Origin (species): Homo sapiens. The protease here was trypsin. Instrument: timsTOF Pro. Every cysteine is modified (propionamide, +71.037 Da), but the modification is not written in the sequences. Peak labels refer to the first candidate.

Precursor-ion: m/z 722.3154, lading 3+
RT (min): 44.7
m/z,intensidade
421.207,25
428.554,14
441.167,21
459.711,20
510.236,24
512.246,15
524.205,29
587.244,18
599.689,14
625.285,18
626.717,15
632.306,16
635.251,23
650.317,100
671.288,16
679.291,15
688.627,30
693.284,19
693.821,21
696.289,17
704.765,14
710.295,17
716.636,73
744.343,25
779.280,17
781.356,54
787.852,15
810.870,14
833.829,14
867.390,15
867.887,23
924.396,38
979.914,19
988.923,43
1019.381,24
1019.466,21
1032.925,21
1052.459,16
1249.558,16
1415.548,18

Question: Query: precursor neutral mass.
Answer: M = (m/z − 1.00728) × 3 = 2163.924 Da.

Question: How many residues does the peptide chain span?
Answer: 18 residues.

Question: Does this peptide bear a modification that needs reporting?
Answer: None to report.

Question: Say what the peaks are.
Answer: 650.317: y5 | 781.356: y6 | 459.711: y7^2+ | 1019.466: y8 | 510.236: y8^2+ | 1249.558: y10 | 625.285: y10^2+ | 693.821: y11^2+ | 744.343: y12^2+ | 924.396: y15^2+ | 988.923: y16^2+ | 688.627: y17^3+ | 779.280: b7 | 524.205: b9^2+ | 421.207: y3-17 | 632.306: y5-18 | 979.914: y16-18^2+ | 716.636: parent-17^3+

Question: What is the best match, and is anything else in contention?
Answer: TSEDNMTHMVTHMPDQYK, probability 0.99